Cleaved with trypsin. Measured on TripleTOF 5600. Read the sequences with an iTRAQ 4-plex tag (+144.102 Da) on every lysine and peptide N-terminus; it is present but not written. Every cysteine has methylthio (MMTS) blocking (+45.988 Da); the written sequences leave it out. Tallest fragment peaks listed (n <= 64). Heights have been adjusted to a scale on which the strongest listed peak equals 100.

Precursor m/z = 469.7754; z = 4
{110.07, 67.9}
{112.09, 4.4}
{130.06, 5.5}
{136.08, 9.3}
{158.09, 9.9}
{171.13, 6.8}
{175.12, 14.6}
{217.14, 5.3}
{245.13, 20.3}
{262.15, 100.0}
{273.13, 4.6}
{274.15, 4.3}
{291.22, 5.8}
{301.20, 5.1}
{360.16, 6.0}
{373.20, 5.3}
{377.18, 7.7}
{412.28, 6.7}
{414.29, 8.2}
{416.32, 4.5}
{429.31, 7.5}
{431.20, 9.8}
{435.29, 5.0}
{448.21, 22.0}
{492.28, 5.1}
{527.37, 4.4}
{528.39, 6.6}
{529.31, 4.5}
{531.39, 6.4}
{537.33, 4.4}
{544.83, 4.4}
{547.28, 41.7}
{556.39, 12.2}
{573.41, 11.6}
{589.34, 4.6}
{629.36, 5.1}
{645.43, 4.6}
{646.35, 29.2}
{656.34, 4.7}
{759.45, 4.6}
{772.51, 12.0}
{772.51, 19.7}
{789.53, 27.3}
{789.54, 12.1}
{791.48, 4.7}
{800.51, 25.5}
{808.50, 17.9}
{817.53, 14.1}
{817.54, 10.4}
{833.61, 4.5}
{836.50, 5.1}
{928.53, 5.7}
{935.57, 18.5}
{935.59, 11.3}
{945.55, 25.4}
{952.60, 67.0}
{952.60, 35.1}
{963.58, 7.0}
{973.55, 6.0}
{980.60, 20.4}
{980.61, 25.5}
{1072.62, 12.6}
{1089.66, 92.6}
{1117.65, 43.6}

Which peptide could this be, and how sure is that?
* KRPFYHIVVADSR, 0.99

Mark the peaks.
y1 175.12
y2 262.15
y3 377.18
y4 448.21
y5 547.28
y5 2+ 274.15
y6 646.35
b2 573.41
b4 817.53
b5 980.60
b6 1117.65
y1-NH3 158.09
y2-NH3 245.13
y3-NH3 360.16
b2-NH3 556.39
b4-NH3 800.51
b5-NH3 963.58
a4 789.53
a5 952.60
a6 1089.66
H immonium 110.07
R-NH3 immonium 112.09
Y immonium 136.08

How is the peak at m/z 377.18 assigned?
The m/z 377.18 peak is y3, meaning the last 3 residues (DSR), charge 1+.

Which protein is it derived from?
Small ribosomal subunit protein bS16 (rpsP, B5EPD0), residues 13 to 25.

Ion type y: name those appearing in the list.
y1, y2, y3, y4, y5 and y6.